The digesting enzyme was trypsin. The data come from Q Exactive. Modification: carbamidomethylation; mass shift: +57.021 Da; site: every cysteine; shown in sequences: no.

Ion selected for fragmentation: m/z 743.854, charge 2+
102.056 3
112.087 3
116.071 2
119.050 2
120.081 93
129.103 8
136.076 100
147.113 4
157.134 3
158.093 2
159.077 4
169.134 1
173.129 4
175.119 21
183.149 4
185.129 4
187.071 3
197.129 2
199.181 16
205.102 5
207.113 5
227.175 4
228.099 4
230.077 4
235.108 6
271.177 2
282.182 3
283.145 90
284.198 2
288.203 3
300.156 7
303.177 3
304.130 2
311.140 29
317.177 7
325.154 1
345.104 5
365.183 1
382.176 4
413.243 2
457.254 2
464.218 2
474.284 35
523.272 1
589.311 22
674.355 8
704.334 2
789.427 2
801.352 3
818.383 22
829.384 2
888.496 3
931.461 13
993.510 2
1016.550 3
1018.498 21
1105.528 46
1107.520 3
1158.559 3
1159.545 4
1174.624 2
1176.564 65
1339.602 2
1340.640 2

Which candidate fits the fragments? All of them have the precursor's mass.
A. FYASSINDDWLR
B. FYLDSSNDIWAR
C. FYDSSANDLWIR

Pick A, FYASSINDDWLR. Matching b and y ions: 12 for A, 4 for B and 6 for C.

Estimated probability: 0.99
Fragment assignments: 112.087: Imm-R-NH3 | 120.081: Imm-F | 136.076: Imm-Y | 158.093: y1-NH3+ | 159.077: AS internal | 175.119: y1+ | 207.113: YA-CO internal | 230.077: ND internal | 235.108: YA internal | 271.177: y2-NH3+ | 283.145: a2+ | 288.203: y2+ | 311.140: b2+ | 345.104: NDD internal | 382.176: b3+ | 457.254: y3-NH3+ | 474.284: y3+ | 589.311: y4+ | 704.334: y5+ | 801.352: y6-NH3+ | 818.383: y6+ | 931.461: y7+ | 1018.498: y8+ | 1105.528: y9+ | 1158.559: y10-H2O+ | 1159.545: y10-NH3+ | 1176.564: y10+